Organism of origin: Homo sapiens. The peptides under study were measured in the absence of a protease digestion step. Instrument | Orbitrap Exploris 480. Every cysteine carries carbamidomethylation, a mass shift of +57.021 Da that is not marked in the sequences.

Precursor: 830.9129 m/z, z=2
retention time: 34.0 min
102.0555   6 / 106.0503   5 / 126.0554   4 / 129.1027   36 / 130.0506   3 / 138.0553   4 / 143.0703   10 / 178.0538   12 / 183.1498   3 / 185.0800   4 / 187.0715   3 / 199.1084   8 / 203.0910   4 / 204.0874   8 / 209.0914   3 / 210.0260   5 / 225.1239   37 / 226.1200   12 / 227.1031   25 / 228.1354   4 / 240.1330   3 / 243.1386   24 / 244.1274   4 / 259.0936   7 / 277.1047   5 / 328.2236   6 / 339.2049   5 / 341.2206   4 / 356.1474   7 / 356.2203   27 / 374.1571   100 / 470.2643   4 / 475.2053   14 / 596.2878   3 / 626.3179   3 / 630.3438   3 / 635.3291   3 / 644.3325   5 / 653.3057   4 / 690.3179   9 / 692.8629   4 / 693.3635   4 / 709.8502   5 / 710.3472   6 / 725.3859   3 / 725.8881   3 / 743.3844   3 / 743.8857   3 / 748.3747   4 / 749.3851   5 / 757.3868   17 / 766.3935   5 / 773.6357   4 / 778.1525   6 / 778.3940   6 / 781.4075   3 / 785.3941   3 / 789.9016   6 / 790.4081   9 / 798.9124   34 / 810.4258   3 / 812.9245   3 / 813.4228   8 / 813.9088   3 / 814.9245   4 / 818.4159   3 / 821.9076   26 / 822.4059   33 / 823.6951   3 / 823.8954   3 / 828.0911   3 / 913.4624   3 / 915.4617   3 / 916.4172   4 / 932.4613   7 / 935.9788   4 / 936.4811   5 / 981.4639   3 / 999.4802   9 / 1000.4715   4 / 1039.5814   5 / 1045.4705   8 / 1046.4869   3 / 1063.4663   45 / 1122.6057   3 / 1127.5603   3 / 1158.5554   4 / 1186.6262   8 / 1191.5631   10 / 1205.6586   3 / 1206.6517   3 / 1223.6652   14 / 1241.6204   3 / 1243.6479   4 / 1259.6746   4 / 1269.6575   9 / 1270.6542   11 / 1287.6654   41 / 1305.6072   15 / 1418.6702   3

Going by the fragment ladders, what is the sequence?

Taking the precursor at m/z 830.9129 with its charge of 2+, we get a neutral mass of 1659.811 Da.

y ladder (C-terminus first), start = water + proton (19.018):
y2 277.1047: +258.0869 = a gap consistent with E + E
y3 374.1571: +97.0524 = P
y4 475.2053: +101.0482 = T
y? 1063.4663: +588.2610 = an unread stretch
y? 1191.5631: +128.0968 = K
y? 1305.6072: +114.0441 = N
Remainder from the last y ion to MH+: 355.21 = an unread stretch

b-ion series, N-terminus onward, starting at 1.007 (a proton):
b1 130.0506: +129.0433 = a gap consistent with E
b2 243.1386: +113.0880 = L/I
b3 356.2203: +113.0817 = L/I
b4 470.2643: +114.0440 = N
b? 1039.5814: +569.3171 = an unread stretch
b? 1186.6262: +147.0448 = M(+15.99)
b? 1287.6654: +101.0392 = T
Subtracting water and the last b ion from MH+: 355.14 = an unread stretch

Between the cleavages of b 1039.5814 and y 1063.4663, by the precursor mass: 441.22 = an unread stretch

Together the steps give [gap 129.0433]LLNK[gap 441.22]M[Oxidation]TP[gap 258.0869], with each open stretch written as its mass. L stands for leucine or isoleucine, which have the same mass.

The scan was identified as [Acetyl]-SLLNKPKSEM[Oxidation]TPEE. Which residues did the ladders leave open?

The gap of 129.0433 is [Acetyl]-S, calculated 129.043.
The gap of 441.22 is PKSE, calculated 441.222.
The gap of 258.0869 is EE, calculated 258.085.
The peptide's calculated mass is 1659.803 Da.

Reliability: 0.99
Peak annotations: 374.16: y(3) | 1063.47: y(9) | 1287.67: b(11) | 225.12: b(2)-H2O | 798.91: precursor-CH4SO++ | 822.41: precursor-NH3++ | 356.22: b(3) | 821.91: precursor-H2O++ | 227.10: int PE | 243.14: b(2) | 757.39: b(13)++ | 1305.61: y(11) | 1223.67: b(11)-CH4SO | 475.21: y(4) | 1270.65: b(11)-NH3 | 1191.56: y(10) | 1269.66: b(11)-H2O | 690.32: int PKSEM[Oxidation]T | 199.11: int TP | 1186.63: b(10) | 1045.47: y(9)-H2O | 356.15: y(3)-H2O | 259.09: y(2)-H2O | 328.22: a(3) | 102.06: a(1) | 710.35: y(12)++ isotope | 277.10: y(2) | 1039.58: b(9) | 766.39: y(13)++ | 709.85: y(12)++ | 644.33: b(11)++ | 693.36: b(12)++ isotope | 653.31: y(11)++ | 470.26: b(4) | 748.37: b(13)-H2O++ | 692.86: b(12)++ | 1259.67: a(11) | 341.22: int LLN | 228.14: int LN | 635.33: b(11)-H2O++ | 130.05: b(1) | 596.29: y(10)++ | 209.09: int PE-H2O | 1127.56: y(10)-CH4SO